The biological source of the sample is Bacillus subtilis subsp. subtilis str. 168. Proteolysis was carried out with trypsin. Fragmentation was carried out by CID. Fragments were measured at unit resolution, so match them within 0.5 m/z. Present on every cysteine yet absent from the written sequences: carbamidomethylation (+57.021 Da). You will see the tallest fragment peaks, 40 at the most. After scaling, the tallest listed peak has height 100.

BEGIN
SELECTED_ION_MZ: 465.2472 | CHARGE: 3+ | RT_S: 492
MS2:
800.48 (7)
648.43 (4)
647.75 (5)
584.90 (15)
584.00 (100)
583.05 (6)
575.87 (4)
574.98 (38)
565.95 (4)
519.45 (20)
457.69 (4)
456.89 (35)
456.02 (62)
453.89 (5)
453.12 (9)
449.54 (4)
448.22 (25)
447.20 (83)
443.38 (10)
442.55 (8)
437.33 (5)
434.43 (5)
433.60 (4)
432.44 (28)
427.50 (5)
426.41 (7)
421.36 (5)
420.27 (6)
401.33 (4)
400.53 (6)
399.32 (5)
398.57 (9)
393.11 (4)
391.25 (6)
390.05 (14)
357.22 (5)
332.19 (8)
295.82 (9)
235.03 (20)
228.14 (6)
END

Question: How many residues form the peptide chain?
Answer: The peptide is 13 residues long.

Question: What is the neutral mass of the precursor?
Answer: Multiplying (m/z − 1.00728) by 3 gives a neutral mass of 1392.720 Da.

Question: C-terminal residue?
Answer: R, arginine.

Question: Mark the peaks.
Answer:
m/z 390.05: y3 +SKR
m/z 295.82: y5²⁺ +TV
m/z 447.20: y8²⁺ +TSD
m/z 519.45: y10²⁺ +GS
m/z 584.00: y11²⁺ +E
m/z 647.75: y12²⁺ +K
m/z 432.44: y12³⁺
m/z 228.14: b2 +VK
m/z 357.22: b3 +E
m/z 453.12: b9²⁺
m/z 574.98: y11-H2O²⁺

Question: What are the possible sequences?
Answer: VKEGSTSDTVSKR
Confidence in the match: confident, 99%

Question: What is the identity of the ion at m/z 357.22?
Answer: The annotation at m/z 357.22 is b3, which stands for the first 3 residues (VKE), charge 1+.

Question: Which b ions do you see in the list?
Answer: b2, b3 and b9.